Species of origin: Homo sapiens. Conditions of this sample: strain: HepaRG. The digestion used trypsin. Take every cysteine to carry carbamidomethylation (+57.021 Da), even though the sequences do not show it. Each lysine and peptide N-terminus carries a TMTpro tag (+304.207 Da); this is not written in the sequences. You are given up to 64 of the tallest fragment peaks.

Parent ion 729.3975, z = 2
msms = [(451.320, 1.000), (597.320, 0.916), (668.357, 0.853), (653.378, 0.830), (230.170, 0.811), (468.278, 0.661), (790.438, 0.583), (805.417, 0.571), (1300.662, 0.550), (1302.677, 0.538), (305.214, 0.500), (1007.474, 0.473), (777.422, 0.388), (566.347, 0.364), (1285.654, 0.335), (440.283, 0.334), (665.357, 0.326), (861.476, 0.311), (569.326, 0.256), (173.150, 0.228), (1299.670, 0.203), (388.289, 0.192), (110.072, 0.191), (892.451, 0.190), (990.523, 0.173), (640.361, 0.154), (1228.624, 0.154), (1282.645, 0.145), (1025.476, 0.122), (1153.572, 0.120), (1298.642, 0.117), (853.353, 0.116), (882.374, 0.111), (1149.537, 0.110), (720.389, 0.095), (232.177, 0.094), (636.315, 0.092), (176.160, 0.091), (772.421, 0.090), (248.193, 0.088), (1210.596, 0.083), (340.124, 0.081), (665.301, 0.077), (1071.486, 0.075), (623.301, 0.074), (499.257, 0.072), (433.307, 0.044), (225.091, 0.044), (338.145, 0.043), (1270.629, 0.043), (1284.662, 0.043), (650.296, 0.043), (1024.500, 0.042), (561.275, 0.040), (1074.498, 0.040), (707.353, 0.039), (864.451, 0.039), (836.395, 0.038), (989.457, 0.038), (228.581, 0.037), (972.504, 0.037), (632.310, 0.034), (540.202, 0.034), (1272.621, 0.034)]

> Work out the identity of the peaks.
{"y1+ +K": 451.320, "y2+ +D": 566.347, "y3+ +S": 653.378, "y4+ +H": 790.438, "y5+ +A": 861.476, "y6+ +E": 990.523, "b1+ +Y": 468.278, "b2+ +E": 597.320, "b3+ +A": 668.357, "b4+ +H": 805.417, "b5+ +S": 892.451, "b6+ +D": 1007.474, "y1-H2O+": 433.307, "y4-H2O+": 772.421, "y6-H2O+": 972.504, "b6-H2O+": 989.457, "a1+": 440.283, "a2+": 569.326, "a3+": 640.361, "a4+": 777.422, "a5+": 864.451, "precursor-H2O++": 720.389, "EAH internal": 338.145, "HSD internal": 340.124, "immonium H": 110.072, "cleaved tag": 305.214}

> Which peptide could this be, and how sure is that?
  YEAHSDK 0.99

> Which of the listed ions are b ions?
b1, b2, b3, b4, b5 and b6.

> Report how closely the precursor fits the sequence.
The mass error is -0.2 ppm, as the calculated m/z is 729.3976.

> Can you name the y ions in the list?
y1, y2, y3, y4, y5 and y6.